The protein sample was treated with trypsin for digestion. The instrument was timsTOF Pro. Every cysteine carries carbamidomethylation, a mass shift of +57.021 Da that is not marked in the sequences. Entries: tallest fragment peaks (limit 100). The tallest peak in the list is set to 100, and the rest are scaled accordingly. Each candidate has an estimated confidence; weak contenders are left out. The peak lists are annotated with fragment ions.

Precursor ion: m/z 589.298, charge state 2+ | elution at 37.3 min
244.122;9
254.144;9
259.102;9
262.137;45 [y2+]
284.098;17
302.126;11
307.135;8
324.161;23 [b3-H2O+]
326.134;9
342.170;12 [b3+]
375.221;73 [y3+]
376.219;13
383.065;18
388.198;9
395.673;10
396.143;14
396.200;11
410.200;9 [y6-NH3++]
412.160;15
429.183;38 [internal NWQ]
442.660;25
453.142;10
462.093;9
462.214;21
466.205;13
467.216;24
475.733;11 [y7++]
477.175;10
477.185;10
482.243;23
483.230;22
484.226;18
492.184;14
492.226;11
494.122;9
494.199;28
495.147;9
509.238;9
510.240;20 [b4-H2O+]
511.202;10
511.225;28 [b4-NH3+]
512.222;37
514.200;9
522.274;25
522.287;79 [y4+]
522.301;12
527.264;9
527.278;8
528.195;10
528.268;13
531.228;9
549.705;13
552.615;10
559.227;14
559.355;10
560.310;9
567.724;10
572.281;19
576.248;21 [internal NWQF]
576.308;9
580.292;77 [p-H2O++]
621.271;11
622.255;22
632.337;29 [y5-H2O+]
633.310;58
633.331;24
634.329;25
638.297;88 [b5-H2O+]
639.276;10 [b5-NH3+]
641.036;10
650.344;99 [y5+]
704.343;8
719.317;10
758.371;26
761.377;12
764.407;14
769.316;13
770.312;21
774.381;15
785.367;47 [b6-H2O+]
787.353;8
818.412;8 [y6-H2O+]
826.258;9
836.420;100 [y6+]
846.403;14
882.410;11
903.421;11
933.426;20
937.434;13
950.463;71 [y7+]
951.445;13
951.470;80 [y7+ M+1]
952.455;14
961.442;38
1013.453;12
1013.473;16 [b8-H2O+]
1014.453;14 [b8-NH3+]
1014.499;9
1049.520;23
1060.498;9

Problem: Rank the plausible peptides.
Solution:
- QVNWQFIDK | 99%

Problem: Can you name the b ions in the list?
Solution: b3.